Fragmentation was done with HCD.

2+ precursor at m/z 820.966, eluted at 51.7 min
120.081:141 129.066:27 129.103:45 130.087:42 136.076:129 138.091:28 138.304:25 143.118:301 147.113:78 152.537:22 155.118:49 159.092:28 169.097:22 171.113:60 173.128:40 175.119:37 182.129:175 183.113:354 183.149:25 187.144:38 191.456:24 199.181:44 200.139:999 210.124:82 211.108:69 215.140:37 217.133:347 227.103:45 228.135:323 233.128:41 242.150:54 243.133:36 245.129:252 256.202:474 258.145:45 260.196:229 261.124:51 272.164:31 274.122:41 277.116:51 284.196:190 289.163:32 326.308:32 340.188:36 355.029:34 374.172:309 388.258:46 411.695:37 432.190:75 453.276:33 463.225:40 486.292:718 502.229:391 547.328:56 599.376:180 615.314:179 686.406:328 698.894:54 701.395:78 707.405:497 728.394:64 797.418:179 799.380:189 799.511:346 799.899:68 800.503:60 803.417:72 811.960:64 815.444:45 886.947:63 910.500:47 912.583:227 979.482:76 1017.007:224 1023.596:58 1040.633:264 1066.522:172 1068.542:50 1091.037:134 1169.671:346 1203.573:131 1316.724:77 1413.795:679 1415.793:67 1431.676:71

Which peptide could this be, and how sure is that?
1) QVPFEQILSLPELK (prob. 98%)

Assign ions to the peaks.
120.08 → imm F
129.10 → y1-H2O
130.09 → y1-NH3
147.11 → y1
200.14 → a2
210.12 → b2-H2O
211.11 → b2-NH3
215.14 → int(EL-CO)
217.13 → int(PF-CO)
227.10 → int(PE)
228.14 → b2
242.15 → int(QI)
243.13 → int(EL)
245.13 → int(PF)
260.20 → y2
277.12 → int(FE)
340.19 → int(LPE)
374.17 → int(PFE)
486.29 → y4
502.23 → int(PFEQ)
599.38 → y5
615.31 → int(PFEQI)
686.41 → y6
698.89 → y12-NH3++
707.41 → y12++
728.39 → int(PFEQIL)
811.96 → precursor-H2O++
912.58 → y8
1023.60 → y9-NH3
1040.63 → y9
1169.67 → y10
1413.80 → y12

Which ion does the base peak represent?
m/z 200.139 is labelled a2, which refers to the first 2 residues (QV), charge 1+, minus CO.